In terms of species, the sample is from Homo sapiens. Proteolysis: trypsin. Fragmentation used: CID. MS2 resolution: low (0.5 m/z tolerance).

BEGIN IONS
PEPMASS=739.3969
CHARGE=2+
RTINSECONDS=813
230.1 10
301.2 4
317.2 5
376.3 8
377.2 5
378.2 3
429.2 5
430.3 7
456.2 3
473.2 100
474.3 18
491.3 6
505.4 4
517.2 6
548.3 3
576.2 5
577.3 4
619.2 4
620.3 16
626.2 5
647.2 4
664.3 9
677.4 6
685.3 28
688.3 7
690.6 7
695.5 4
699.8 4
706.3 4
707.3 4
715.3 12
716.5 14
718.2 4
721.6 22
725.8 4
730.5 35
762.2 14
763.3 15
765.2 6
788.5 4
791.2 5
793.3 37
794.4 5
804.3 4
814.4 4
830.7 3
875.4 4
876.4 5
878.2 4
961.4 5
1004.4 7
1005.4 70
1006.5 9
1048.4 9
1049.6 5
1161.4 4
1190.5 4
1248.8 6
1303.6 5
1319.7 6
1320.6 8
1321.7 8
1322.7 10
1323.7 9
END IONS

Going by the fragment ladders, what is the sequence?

The precursor ion (m/z 739.3969, charge 2+) has a neutral mass of 1476.779 Da.

y-ion ladder, read starting at the C-terminus, from H2O plus a proton (19.018):
y ion 473.2: +454.2 = a gap that may be K(+229.16) + P (this step gives no order)
y ion 685.3: +212.1 = a gap that may be D + P, or L/I + V (this step gives no order)
y ion 814.4: +129.1 = E
y ion 961.4: +147.0 = F
y ion 1048.4: +87.0 = S
y ion 1161.4: +113.0 = L/I
From: last y ion; to: whole peptide (MH+); difference: 316.4 = S with the terminal +229.16

b ions, from the N-terminus, starting at a proton (1.007):
b1 317.2: +316.2 = S with the terminal +229.16
b2 430.3: +113.1 = L/I
b3 517.2: +86.9 = S
b4 664.3: +147.1 = F
b5 793.3: +129.0 = E
b7 1005.4: +212.1 = a gap that may be D + P, or L/I + V (this step gives no order)
b9 1190.5: +185.1 = a gap that may be A + N, or G + Q (this step gives no order)
b10 1303.6: +113.1 = L/I
(MH+ - H2O) less the final b ion: 156.2 = R

Putting the steps together: [TMT6plex]-SLSFE<212.1><185.1>LR. This is not a full sequence. Any L could be I.

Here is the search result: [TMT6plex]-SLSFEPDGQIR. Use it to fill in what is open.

212.1: PD, 212.080 by calculation
185.1: GQ, 185.080 by calculation
Its calculated mass is 1476.778 Da, and the precursor gives 1476.779.

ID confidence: almost certain, 99%
Fragment ions:
b1: 317.2
b2: 430.3
y4-NH3: 456.2
y4: 473.2
y4 isotope: 474.3
b3: 517.2
b4: 664.3
y6: 685.3
precursor-H2O++: 730.5
b5: 793.3
b5 isotope: 794.4
y7: 814.4
y8: 961.4
b7: 1005.4
b7 isotope: 1006.5
y9: 1048.4
y9 isotope: 1049.6
y10: 1161.4
b9: 1190.5
b10: 1303.6